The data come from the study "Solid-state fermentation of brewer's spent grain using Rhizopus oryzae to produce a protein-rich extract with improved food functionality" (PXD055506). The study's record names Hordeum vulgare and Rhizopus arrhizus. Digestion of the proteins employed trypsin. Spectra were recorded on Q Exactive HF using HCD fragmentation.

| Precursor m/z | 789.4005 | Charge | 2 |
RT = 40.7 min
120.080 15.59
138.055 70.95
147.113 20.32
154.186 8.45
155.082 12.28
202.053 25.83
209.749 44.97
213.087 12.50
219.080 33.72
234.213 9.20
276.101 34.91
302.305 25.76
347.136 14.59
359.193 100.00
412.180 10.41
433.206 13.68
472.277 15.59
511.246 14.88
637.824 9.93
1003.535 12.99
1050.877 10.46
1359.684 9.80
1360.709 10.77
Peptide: AM[Oxidation]GAEVVAFDVIPDK
Certainty: 99%
PTMs: oxidation on M2; Chemical formula: C70H112N16O23S; Precursor error: +3.6 ppm; Matched intensity: 53%; Bond coverage: 6 of 14; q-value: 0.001
Fragment assignments: 147.113: y1, 359.193: y3, 472.277: y4, 219.080: b2, 276.101: b3, 347.136: b4, 155.082: b2-64, 412.180: b5-64, 213.087: int PD, 433.206: int VAFD, 120.080: F immonium